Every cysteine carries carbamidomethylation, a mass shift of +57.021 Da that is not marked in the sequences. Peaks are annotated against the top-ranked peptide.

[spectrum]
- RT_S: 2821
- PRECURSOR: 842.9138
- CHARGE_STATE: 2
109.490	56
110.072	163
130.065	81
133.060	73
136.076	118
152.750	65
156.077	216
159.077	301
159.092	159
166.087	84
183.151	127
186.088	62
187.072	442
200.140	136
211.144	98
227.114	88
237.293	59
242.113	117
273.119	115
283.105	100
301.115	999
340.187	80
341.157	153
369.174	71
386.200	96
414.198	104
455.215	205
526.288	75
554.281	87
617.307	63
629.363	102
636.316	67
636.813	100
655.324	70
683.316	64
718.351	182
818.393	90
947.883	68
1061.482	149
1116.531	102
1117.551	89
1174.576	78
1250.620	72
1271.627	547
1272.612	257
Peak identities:
mz,ion
156.077,y1 +H
227.114,y2 +A
341.157,y3 +N
617.307,y5 +YI
718.351,y6 +T
1061.482,y9 +EDV
1174.576,y10 +L
1271.627,y11 +P
636.316,y11++
187.072,b2 +DA
301.115,b3 +N
414.198,b4 +I
283.105,b3-H2O
159.077,a2
273.119,a3
183.151,internal IP-CO
186.088,internal AN
211.144,internal IP
340.187,internal PLE
455.215,internal PLED
554.281,internal PLEDV
110.072,H immonium
136.076,Y immonium
636.813,y11++ M+1
Putative peptide: DANIPLEDVTYINAH
Confidence in the match: 0.99
Formula: C74H113N19O26 | Error: +1.6 ppm | Intensity explained: 70% | Bond coverage: 10 of 14 | Measured neutral mass: 1683.813 Da | Order taken from the database: D1-A2, E7-V9, Y11-I12

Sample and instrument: The enzyme used for digestion was trypsin. The instrument was Q Exactive HF, and the fragmentation method was HCD.